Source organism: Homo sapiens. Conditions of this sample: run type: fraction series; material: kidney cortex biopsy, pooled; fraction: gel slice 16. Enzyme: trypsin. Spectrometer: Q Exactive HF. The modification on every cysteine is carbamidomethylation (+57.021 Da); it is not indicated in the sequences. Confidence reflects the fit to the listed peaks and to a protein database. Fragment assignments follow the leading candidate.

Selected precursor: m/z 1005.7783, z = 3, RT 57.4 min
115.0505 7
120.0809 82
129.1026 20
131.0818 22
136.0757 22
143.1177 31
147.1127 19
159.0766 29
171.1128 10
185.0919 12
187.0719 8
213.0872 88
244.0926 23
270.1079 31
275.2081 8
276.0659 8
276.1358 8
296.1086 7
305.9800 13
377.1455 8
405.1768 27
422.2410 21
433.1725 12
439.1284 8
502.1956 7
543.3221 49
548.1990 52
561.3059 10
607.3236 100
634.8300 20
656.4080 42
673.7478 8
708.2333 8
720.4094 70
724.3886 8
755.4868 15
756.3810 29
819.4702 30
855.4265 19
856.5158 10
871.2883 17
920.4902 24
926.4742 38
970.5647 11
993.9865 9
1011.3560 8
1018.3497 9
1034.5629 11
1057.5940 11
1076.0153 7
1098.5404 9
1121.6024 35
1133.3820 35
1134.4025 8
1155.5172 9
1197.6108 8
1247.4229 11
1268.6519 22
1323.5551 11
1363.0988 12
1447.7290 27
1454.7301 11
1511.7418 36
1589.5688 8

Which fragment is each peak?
[(147.1127, "y1"), (275.2081, "y2"), (422.2410, "y3"), (607.3236, "y5"), (720.4094, "y6"), (819.4702, "y7"), (1034.5629, "y9"), (1121.6024, "y10"), (561.3059, "y10²⁺"), (1268.6519, "y11"), (634.8300, "y11²⁺"), (1454.7301, "y13"), (1511.7418, "y14"), (756.3810, "y14²⁺"), (993.9865, "y18²⁺"), (1155.5172, "y20²⁺"), (159.0766, "b2"), (129.1026, "y1-H2O"), (543.3221, "y5-CH4SO"), (656.4080, "y6-CH4SO"), (970.5647, "y9-CH4SO"), (1057.5940, "y10-CH4SO"), (1011.3560, "b9-H2O"), (131.0818, "a2"), (115.0505, "GG internal"), (143.1177, "IG-CO internal"), (171.1128, "IG internal"), (185.0919, "SP internal"), (187.0719, "GE internal"), (213.0872, "PD internal"), (244.0926, "GGE internal"), (270.1079, "PDG internal"), (276.0659, "DC internal"), (276.1358, "M[+15.9949]K internal"), (377.1455, "FDN internal"), (433.1725, "PDGY internal"), (439.1284, "YDC internal"), (548.1990, "PDGYD internal"), (708.2333, "PDGYDC internal"), (120.0809, "imm. F"), (136.0757, "imm. Y")]

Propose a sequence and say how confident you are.
1. ASPDGYDCYFDNVGGEFSNTVIGQM[+15.9949]KK (99%)